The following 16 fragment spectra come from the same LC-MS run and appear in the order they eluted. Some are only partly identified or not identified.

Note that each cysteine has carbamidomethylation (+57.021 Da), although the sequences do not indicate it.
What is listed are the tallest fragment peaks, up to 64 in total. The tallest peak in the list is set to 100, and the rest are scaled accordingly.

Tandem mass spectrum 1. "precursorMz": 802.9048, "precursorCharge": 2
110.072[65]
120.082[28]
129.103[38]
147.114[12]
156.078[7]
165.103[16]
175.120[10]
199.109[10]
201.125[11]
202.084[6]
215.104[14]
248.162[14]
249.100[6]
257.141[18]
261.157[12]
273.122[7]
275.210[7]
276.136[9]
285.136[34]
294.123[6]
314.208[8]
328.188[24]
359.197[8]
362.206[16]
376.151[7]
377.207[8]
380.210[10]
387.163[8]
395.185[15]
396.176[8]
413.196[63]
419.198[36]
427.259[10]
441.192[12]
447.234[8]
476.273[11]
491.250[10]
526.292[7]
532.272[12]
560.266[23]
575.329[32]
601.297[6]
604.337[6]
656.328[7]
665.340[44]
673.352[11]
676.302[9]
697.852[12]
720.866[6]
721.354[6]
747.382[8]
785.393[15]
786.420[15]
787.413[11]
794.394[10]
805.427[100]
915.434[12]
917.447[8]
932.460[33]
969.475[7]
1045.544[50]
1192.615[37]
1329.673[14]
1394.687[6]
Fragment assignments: none made
Call: no reliable match
Precursor neutral mass: 1603.795 Da

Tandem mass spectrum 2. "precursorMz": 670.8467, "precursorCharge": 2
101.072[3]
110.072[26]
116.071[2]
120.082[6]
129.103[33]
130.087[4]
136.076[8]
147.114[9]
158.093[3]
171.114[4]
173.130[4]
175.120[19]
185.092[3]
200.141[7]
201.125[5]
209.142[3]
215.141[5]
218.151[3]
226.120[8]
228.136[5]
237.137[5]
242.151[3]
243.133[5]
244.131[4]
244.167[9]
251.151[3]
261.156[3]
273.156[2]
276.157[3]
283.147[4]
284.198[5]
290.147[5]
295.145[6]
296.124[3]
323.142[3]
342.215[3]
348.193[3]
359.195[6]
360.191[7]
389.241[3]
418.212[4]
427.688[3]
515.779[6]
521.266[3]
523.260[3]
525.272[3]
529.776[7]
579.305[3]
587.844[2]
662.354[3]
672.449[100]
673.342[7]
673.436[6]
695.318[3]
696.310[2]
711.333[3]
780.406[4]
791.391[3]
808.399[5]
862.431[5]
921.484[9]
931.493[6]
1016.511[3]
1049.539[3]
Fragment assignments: {"immonium Q": 101.072, "y1-H2O": 129.103, "y1-NH3": 130.087, "immonium Y": 136.076, "y1": 147.114, "y2": 276.157, "y9++": 525.272, "y6": 711.333, "y9": 1049.539}
Call: KYPQIYGTNEK (confidence 90%)
Modified residues: none
Monoisotopic mass: 1339.6772 Da
From protein: Bromo domain-containing protein (CAALFM_C504640CA, A0A1D8PP04)
Precursor neutral mass: 1339.679 Da
Residues whose order the peaks leave open: K1-Y2, P3-I5, Y6-N9

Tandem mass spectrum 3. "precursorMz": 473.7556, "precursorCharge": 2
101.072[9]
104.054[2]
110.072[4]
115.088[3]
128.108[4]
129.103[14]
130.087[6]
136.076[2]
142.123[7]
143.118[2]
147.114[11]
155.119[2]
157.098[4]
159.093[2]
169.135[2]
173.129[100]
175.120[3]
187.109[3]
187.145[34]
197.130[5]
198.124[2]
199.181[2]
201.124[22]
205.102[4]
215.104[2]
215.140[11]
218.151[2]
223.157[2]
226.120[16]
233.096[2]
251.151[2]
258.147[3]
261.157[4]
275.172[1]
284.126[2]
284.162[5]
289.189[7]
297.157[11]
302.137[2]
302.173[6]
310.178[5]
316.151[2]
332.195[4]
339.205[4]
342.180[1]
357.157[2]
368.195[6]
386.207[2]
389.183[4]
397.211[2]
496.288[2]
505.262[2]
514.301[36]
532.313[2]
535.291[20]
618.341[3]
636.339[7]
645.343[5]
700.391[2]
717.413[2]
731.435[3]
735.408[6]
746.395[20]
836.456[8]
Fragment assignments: {"immonium Q": 101.072, "immonium M": 104.054, "y1-H2O": 129.103, "y1-NH3": 130.087, "y1": 147.114, "a2": 173.129, "internal-LT-CO": 187.145, "internal-LT-H2O": 197.130, "internal-PQ-CO": 198.124, "b2": 201.124, "internal-TM-CO": 205.102, "internal-LT": 215.140, "y2": 218.151, "internal-PQ": 226.120, "internal-TM": 233.096, "b3-H2O": 284.162, "y3": 289.189, "internal-PQA": 297.157, "b3": 302.173, "internal-PQAA": 368.195, "y5": 514.301, "y6": 645.343, "y7": 746.395}
Call: SLTMPQAAK (confidence 99%)
Modified residues: none
Monoisotopic mass: 945.4954 Da
From protein: Mitochondrial thiamine pyrophosphate carrier 1 (YHM2, Q59NH3)
Precursor neutral mass: 945.497 Da
Residues whose order the peaks leave open: S1-L2, P5-Q6

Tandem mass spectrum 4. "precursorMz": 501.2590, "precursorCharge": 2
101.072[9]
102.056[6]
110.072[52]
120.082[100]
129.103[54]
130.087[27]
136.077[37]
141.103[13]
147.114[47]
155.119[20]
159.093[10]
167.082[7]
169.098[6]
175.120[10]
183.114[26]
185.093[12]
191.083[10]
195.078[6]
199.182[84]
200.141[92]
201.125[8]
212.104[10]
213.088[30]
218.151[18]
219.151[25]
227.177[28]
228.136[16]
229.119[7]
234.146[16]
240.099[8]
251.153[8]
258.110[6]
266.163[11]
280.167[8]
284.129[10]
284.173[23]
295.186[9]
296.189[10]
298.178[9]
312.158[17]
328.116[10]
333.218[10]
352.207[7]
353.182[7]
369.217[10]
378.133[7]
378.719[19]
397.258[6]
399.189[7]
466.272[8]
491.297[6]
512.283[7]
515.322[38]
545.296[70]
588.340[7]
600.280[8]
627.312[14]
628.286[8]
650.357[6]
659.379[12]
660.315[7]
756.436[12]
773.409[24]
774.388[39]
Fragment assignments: {"immonium H": 110.072, "immonium F": 120.082, "y1-H2O": 129.103, "y1-NH3": 130.087, "y1": 147.114, "a2": 200.141, "b2": 228.136, "y2-H2O": 266.163, "y2": 284.173, "internal-FDD": 378.133, "y3": 397.258, "y4": 512.283, "y5": 627.312, "y6": 774.388}
Call: NLFDDLHK (confidence 99%)
Modified residues: none
Monoisotopic mass: 1000.4978 Da
From protein: Dolichyl-diphosphooligosaccharide--protein glycosyltransferase subunit 1 (OST1, A0A1D8PK87)
Precursor neutral mass: 1000.503 Da
Residues whose order the peaks leave open: N1-L2

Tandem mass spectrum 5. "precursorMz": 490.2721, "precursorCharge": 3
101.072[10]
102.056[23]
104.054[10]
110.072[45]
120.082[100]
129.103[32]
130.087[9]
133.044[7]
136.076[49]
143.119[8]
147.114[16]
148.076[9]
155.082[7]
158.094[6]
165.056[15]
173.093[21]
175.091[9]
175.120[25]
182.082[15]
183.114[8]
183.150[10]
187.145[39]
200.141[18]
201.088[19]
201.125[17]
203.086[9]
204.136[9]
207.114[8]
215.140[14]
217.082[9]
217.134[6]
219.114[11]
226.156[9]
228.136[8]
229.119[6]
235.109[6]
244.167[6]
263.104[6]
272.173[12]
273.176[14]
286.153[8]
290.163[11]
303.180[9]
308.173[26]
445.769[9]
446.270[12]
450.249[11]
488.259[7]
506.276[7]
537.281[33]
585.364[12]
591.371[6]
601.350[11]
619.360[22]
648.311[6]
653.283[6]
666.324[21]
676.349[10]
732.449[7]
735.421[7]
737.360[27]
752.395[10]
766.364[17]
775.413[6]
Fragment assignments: {"immonium Q": 101.072, "immonium E": 102.056, "immonium H": 110.072, "immonium F": 120.082, "a2": 143.119, "y1-NH3": 158.094, "internal-AE-CO": 173.093, "y1": 175.120, "internal-TL-CO": 187.145, "internal-AE": 201.088, "internal-SF-CO": 207.114, "internal-TL": 215.140, "internal-ES": 217.082, "internal-SF": 235.109, "y2-NH3": 286.153, "b3-H2O": 290.163, "y2": 303.180, "b3": 308.173, "y3": 450.249, "b5-H2O": 488.259, "b5": 506.276, "y4": 537.281, "b6-H2O": 601.350, "b6": 619.360, "y5-H2O": 648.311, "y5": 666.324, "b7": 732.449, "y6": 737.360}
Call: GIHPTLIAESFQR (confidence 99%)
Modified residues: none
Monoisotopic mass: 1467.7834 Da
From protein: T-complex protein 1 subunit delta (CAALFM_C402780WA, A0A1D8PLN3)
Precursor neutral mass: 1467.794 Da
Residues whose order the peaks leave open: G1-H3, P4-T5

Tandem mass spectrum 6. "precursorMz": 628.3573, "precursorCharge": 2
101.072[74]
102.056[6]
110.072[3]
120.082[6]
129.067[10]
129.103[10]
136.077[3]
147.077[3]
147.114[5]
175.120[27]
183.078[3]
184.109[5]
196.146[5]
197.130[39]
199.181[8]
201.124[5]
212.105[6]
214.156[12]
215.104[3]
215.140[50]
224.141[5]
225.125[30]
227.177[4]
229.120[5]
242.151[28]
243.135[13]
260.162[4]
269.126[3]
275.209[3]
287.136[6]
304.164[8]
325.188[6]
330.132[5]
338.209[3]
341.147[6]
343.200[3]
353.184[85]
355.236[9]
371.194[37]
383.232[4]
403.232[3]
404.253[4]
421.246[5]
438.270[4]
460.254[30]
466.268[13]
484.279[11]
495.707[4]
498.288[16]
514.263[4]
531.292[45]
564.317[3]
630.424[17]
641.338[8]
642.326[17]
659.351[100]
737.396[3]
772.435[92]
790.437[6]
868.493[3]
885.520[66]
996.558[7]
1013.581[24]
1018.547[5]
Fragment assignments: {"immonium Q": 101.072, "a1": 102.056, "internal-AG": 129.067, "y1": 175.120, "internal-LI-CO": 199.181, "internal-VE-CO": 201.124, "internal-LQ-CO": 214.156, "a2": 215.140, "b2-H2O": 225.125, "internal-LI": 227.177, "internal-VE": 229.120, "internal-LQ": 242.151, "b2": 243.135, "y2-NH3": 287.136, "y2": 304.164, "a3": 343.200, "b3-H2O": 353.184, "internal-LQL": 355.236, "b3": 371.194, "y3": 403.232, "y4": 460.254, "b4-H2O": 466.268, "b4": 484.279, "y9-H2O++": 498.288, "y5-NH3": 514.263, "y5": 531.292, "y6-H2O": 641.338, "y6-NH3": 642.326, "y6": 659.351, "y7": 772.435, "y8-NH3": 868.493, "y8": 885.520, "y9-NH3": 996.558, "y9": 1013.581}
Call: ELQLIQAGVER (confidence 99%)
Modified residues: none
Monoisotopic mass: 1254.6932 Da
Precursor neutral mass: 1254.700 Da
Residues whose order the peaks leave open: E1-L2

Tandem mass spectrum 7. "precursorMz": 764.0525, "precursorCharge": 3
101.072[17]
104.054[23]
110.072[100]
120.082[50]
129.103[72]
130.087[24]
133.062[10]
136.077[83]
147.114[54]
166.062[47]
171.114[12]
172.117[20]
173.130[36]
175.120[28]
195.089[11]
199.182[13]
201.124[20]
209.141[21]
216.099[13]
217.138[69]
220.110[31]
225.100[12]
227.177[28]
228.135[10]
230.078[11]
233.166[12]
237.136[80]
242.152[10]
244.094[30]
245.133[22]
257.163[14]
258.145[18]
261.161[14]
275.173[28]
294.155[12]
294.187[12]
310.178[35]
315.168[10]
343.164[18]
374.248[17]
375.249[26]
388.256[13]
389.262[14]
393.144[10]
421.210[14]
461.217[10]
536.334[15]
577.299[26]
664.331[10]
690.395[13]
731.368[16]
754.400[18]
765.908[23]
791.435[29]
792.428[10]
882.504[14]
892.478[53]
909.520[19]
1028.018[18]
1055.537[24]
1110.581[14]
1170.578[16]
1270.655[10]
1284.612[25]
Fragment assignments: {"immonium H": 110.072, "immonium F": 120.082, "y1-H2O": 129.103, "y1-NH3": 130.087, "immonium Y": 136.077, "y1": 147.114, "a2": 209.141, "y3++": 220.110, "b2": 237.136, "b3": 294.155, "y2": 310.178, "internal-LFI": 374.248, "y3-H2O": 421.210, "b8++": 461.217, "y7-NH3": 892.478, "y7": 909.520, "y10": 1270.655}
Call: VHGFLDDHVHSHPLFIEYK (confidence 90%)
Modified residues: none
Monoisotopic mass: 2289.1331 Da
From protein: Uncharacterized protein (CAALFM_CR05200CA, Q59KQ3)
Precursor neutral mass: 2289.136 Da
Residues whose order the peaks leave open: V1-H2, F4-H8, H10-H12, P13-I16

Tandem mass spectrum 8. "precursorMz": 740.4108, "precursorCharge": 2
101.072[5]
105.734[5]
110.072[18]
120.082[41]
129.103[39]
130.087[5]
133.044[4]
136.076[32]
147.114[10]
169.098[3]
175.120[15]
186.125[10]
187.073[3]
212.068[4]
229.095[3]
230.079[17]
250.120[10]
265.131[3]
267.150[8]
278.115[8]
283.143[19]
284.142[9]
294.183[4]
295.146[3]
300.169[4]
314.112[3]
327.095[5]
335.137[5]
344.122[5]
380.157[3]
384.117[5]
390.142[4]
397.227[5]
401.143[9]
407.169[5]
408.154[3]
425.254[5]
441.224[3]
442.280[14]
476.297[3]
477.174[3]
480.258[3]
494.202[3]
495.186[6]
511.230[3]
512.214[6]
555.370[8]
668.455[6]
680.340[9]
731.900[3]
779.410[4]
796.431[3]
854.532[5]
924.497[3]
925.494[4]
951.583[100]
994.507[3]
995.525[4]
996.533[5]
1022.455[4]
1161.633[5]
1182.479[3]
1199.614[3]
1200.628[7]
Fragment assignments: {"y1": 175.120, "b2-H2O": 212.068, "b2": 230.079, "internal-NGK": 300.169, "b3-NH3": 327.095, "b3": 344.122, "b4-NH3": 384.117, "internal-PWI": 397.227, "b4": 401.143, "y4-NH3": 425.254, "y4": 442.280, "y8++": 476.297, "b5-H2O": 511.230, "b5-NH3": 512.214, "y5": 555.370, "y6": 668.455, "parent-NH3++": 731.900, "y7": 854.532, "y8": 951.583}
Call: DNNGKPWILPAVR (confidence 99%)
Modified residues: none
Monoisotopic mass: 1478.7994 Da
From protein: Aspartate aminotransferase (AAT21, Q59N40)
Precursor neutral mass: 1478.807 Da
Residues whose order the peaks leave open: D1-N2, P10-V12

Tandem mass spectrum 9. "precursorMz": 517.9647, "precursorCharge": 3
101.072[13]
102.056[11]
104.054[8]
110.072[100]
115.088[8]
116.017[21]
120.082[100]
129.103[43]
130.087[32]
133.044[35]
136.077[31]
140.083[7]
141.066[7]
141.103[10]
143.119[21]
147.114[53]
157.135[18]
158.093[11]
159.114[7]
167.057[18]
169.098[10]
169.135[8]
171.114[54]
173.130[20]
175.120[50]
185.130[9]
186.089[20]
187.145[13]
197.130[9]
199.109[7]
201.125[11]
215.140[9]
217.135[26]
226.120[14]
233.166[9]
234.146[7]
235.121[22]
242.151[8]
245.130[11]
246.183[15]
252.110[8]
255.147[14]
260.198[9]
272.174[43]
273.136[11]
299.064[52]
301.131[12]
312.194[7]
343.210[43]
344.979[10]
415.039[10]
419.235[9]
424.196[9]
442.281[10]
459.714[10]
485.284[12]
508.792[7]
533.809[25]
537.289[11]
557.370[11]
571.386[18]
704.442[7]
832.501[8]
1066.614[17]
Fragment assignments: {"immonium Q": 101.072, "immonium H": 110.072, "immonium F": 120.082, "y1-H2O": 129.103, "y1-NH3": 130.087, "a2": 143.119, "y1": 147.114, "b2": 171.114, "internal-GAP": 226.120, "b3": 242.151, "y2": 246.183, "internal-PTL": 312.194, "y8++": 485.284, "y9++": 533.809, "y5": 557.370, "y6": 704.442, "y7": 832.501, "y9": 1066.614}
Call: IGAPFPHQFPTLVK (confidence 99%)
Modified residues: none
Monoisotopic mass: 1550.8609 Da
From protein: Mob1p (MOB1, Q5AC22)
Precursor neutral mass: 1550.872 Da
Residues whose order the peaks leave open: I1-G2, P4-F5, P10-L12

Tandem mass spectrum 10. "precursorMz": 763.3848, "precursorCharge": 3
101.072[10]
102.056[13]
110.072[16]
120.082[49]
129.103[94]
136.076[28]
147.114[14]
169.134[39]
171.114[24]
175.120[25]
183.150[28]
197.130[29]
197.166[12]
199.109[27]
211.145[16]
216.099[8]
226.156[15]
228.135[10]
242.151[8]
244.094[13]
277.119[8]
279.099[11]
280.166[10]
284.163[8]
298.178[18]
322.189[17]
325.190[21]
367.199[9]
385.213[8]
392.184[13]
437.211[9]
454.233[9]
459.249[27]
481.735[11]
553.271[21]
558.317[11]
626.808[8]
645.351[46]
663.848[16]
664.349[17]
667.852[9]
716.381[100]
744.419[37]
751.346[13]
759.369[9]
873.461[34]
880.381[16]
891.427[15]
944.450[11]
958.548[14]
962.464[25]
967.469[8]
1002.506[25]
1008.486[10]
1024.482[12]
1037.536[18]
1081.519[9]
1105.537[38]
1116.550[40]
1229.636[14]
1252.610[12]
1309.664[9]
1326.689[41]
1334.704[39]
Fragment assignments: {"immonium E": 102.056, "immonium H": 110.072, "immonium F": 120.082, "internal-PV-CO": 169.134, "a2": 171.114, "y1": 175.120, "internal-PL-CO": 183.150, "internal-PV": 197.130, "b2": 199.109, "internal-PL": 211.145, "internal-TN": 216.099, "internal-LN": 228.135, "internal-NE": 244.094, "b3-H2O": 280.166, "internal-PVS": 284.163, "b3": 298.178, "y2": 322.189, "internal-PLN": 325.190, "b4-H2O": 367.199, "b4": 385.213, "internal-PLNE": 454.233, "y3": 459.249, "y4": 558.317, "y5": 645.351, "y11++": 663.848, "y11++ iso1": 664.349, "y6": 744.419, "b8-H2O": 759.369, "y7": 873.461, "b9": 891.427, "b10-H2O": 944.450, "b10": 962.464, "y8": 1002.506, "y9": 1116.550, "y10": 1229.636, "y11-NH3": 1309.664, "y11": 1326.689}
Call: TPVSFSGTNAPLNEEVSVHFR (confidence 99%)
Modified residues: none
Monoisotopic mass: 2287.1233 Da
From protein: Probable circularly permuted 1,3-beta-glucanase PGA52 (PGA52, Q59L72)
Precursor neutral mass: 2287.133 Da
Residues whose order the peaks leave open: T1-P2, F5-N9

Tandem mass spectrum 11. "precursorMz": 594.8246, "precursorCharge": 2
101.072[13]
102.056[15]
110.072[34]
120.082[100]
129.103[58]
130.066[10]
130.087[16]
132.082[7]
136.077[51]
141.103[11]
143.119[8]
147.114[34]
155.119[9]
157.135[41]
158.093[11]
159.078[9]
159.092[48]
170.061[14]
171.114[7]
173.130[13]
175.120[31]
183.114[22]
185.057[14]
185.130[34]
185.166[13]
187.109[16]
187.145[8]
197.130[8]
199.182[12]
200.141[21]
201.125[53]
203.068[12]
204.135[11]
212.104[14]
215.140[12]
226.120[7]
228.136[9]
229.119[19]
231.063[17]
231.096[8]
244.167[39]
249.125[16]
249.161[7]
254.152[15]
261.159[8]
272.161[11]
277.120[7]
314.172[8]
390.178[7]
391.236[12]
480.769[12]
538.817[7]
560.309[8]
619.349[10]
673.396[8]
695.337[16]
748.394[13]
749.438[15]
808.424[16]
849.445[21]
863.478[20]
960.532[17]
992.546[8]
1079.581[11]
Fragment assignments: {"immonium F": 120.082, "y1-NH3": 158.093, "y1": 175.120, "a2": 201.125, "b2": 229.119, "y8++": 480.769, "y6": 749.438, "b8-H2O": 849.445, "y7": 863.478, "y8": 960.532}
Call: DLPNSNLIFR (confidence 90%)
Modified residues: none
Monoisotopic mass: 1187.6299 Da
From protein: Uncharacterized protein (TCB3, A0A1D8PCX0)
Precursor neutral mass: 1187.635 Da
Residues whose order the peaks leave open: D1-L2, S5-F9

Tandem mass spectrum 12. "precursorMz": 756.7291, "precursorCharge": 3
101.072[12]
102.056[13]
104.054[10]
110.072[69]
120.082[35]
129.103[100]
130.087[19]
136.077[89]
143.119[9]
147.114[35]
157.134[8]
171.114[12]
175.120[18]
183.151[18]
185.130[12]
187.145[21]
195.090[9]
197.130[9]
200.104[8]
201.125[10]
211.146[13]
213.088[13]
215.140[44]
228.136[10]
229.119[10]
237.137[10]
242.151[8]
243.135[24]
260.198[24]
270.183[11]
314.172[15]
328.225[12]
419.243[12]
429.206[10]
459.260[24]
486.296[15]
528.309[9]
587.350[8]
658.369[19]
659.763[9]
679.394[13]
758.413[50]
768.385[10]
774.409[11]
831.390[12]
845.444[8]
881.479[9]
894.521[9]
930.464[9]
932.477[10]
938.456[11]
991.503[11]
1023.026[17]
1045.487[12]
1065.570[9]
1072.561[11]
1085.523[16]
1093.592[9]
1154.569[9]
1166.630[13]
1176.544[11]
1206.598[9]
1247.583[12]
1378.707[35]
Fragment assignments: {"immonium E": 102.056, "immonium H": 110.072, "immonium F": 120.082, "y1-H2O": 129.103, "y1-NH3": 130.087, "immonium Y": 136.077, "y1": 147.114, "y2": 260.198, "y4": 486.296, "b8": 991.503, "b9": 1154.569}
Call: YPNRPISYYLEFHTPELK at M+1 (confidence 85%); alternatively something else (confidence 15%)
Modified residues: none
Monoisotopic mass: 2266.1423 Da
Precursor neutral mass: 2267.165 Da (M+1 peak)
Residues whose order the peaks leave open: Y1-Y8, L10-T14, P15-E16

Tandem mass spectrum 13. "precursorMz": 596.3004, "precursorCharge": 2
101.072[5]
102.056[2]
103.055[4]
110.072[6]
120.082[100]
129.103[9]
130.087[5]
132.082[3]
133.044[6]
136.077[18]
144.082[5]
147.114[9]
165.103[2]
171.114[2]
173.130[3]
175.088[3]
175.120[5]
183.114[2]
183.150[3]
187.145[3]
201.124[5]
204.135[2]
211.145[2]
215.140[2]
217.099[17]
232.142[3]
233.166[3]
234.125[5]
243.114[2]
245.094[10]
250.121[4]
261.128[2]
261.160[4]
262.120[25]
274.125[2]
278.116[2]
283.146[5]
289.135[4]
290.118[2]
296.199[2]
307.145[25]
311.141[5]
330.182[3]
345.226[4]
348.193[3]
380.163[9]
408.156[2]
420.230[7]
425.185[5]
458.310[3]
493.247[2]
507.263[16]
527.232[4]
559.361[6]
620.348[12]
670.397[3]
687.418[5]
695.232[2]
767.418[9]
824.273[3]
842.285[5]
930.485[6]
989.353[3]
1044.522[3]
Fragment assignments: {"immonium F": 120.082, "y1-H2O": 129.103, "y1-NH3": 130.087, "immonium C(cam)": 133.044, "immonium Y": 136.077, "y1": 147.114, "internal-LS-CO": 173.130, "internal-LS-H2O": 183.114, "internal-LS": 201.124, "internal-FL-CO": 233.166, "a2": 234.125, "b2-NH3": 245.094, "internal-NY-CO": 250.121, "internal-FL": 261.160, "b2": 262.120, "internal-LC": 274.125, "internal-NY": 278.116, "internal-YF-CO": 283.146, "y2-H2O": 289.135, "y2-NH3": 290.118, "y2": 307.145, "internal-YF": 311.141, "internal-FLS-H2O": 330.182, "internal-FLS": 348.193, "b3-NH3": 408.156, "y3": 420.230, "b3": 425.185, "y4": 507.263, "y5": 620.348, "y6": 767.418, "y7": 930.485, "y8": 1044.522}
Call: FNYFLSLCK (confidence 99%)
Modified residues: only the fixed ones
Monoisotopic mass: 1190.5794 Da
From protein: DUF1682 family protein (CAALFM_C207010WA, A0A1D8PHU4)
Precursor neutral mass: 1190.586 Da
Residues whose order the peaks leave open: none

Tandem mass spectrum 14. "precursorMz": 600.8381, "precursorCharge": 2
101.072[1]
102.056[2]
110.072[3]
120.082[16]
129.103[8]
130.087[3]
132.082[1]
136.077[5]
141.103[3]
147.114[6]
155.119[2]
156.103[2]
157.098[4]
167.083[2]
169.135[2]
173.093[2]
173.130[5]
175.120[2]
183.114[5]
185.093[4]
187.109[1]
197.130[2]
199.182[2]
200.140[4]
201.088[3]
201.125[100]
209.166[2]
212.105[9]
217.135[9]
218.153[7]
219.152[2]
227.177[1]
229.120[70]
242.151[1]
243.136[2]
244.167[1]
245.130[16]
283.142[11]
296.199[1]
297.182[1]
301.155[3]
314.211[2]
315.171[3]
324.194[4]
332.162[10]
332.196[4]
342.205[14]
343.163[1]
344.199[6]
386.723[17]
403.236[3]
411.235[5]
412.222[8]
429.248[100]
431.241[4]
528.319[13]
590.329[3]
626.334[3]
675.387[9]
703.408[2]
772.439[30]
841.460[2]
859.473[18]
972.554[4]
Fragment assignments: {"immonium F": 120.082, "y1-H2O": 129.103, "y1-NH3": 130.087, "y1": 147.114, "internal-SP-CO": 157.098, "internal-SP-H2O": 167.083, "internal-VP-CO": 169.135, "internal-SP": 185.093, "internal-VP": 197.130, "internal-LL-CO": 199.182, "y2-H2O": 200.140, "a2": 201.125, "internal-PN": 212.105, "internal-PF-CO": 217.135, "y2": 218.153, "internal-LL": 227.177, "b2": 229.120, "internal-PF": 245.130, "internal-PNA": 283.142, "a3": 314.211, "y3-NH3": 315.171, "b3-H2O": 324.194, "internal-SPF": 332.162, "y3": 332.196, "b3": 342.205, "internal-PFV": 344.199, "y7++": 386.723, "y4-H2O": 411.235, "y4-NH3": 412.222, "y4": 429.248, "y5": 528.319, "internal-PFVPNA": 626.334, "y6": 675.387, "y8-H2O": 841.460, "y8": 859.473, "y9": 972.554}
Call: DLLSPFVPNAK (confidence 99%)
Modified residues: none
Monoisotopic mass: 1199.6550 Da
From protein: Malate synthase (MLS1, Q5APD2)
Precursor neutral mass: 1199.662 Da
Residues whose order the peaks leave open: D1-L2

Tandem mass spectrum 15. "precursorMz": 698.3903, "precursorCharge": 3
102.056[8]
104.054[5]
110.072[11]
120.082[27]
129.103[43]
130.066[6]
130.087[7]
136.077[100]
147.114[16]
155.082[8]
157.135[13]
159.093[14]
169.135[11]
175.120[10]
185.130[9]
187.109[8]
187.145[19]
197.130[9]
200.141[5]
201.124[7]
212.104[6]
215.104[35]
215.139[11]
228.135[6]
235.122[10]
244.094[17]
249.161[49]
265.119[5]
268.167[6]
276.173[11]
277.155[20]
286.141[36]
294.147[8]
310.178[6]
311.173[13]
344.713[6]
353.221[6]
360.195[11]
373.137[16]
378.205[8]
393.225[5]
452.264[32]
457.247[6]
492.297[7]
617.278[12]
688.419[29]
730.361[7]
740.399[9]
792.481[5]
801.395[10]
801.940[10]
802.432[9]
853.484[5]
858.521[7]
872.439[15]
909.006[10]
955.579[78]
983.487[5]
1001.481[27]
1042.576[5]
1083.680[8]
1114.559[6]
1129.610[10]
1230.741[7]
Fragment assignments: {"immonium E": 102.056, "immonium F": 120.082, "immonium Y": 136.077, "internal-PG": 155.082, "internal-PV-CO": 169.135, "y1": 175.120, "internal-TI-CO": 187.145, "internal-PV": 197.130, "internal-IN-CO": 200.141, "internal-TI": 215.139, "internal-IN": 228.135, "internal-NE": 244.094, "a2": 249.161, "internal-YT": 265.119, "internal-PGL": 268.167, "internal-FK": 276.173, "b2": 277.155, "y6++": 344.713, "b3-H2O": 360.195, "internal-NEE": 373.137, "b3": 378.205, "y3": 393.225, "y4": 492.297, "y6": 688.419, "y14++": 801.940, "y8": 858.521, "y16++": 909.006, "y9": 955.579, "y10": 1083.680, "y11": 1230.741}
Call: LYTINEEFKPGLPVVAFR (confidence 99%)
Modified residues: none
Monoisotopic mass: 2092.1357 Da
From protein: Glutamate decarboxylase (GAD1, A0A1D8PF79)
Precursor neutral mass: 2092.149 Da
Residues whose order the peaks leave open: L1-Y2, N5-E7, G11-L12, P13-V14, A16-F17

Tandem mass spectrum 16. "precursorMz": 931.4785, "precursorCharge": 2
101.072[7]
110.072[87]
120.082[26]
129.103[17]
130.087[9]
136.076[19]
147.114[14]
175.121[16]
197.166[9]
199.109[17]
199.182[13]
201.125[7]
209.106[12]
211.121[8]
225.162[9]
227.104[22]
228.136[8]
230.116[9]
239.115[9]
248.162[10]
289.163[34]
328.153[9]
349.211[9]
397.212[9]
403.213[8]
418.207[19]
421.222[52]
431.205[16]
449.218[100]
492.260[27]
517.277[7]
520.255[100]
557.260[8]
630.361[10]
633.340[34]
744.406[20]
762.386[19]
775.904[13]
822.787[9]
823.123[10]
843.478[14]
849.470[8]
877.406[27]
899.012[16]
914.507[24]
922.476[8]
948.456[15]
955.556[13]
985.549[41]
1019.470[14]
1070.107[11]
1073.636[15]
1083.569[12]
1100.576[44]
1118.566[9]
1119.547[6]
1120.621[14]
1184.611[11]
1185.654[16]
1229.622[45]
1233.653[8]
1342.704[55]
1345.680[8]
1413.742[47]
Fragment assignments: {"immonium Q": 101.072, "immonium H": 110.072, "y1": 175.121, "internal-VT": 201.125, "internal-HA": 209.106, "internal-TH-CO": 211.121, "internal-NL": 228.136, "internal-TH": 239.115, "y3": 289.163, "y4": 418.207, "a4": 421.222, "b4-H2O": 431.205, "b4": 449.218, "a5": 492.260, "y5": 517.277, "b5": 520.255, "y6": 630.361, "b6": 633.340, "y7": 744.406, "b7": 762.386, "y15++": 775.904, "y8": 843.478, "b8": 877.406, "y9": 914.507, "parent-H2O++": 922.476, "b9": 948.456, "y10": 985.549, "y11": 1100.576, "b11": 1118.566, "y12": 1229.622, "y13": 1342.704, "b13": 1345.680, "y14": 1413.742}
Call: [Gln->pyro-Glu]-QVTHALEDAAVNLVEGGR (confidence 99%)
Modified residues: cyclisation to pyroglutamate on the N-terminus
Monoisotopic mass: 1860.9330 Da
From protein: Sterol 24-C-methyltransferase (ERG6, O74198)
Precursor neutral mass: 1860.942 Da
Residues whose order the peaks leave open: Q1-T3

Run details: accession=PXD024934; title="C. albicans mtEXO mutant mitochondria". The sample derives from Candida albicans. Proteolysis was carried out with trypsin. Fragmentation: HCD; instrument: LTQ Orbitrap Elite.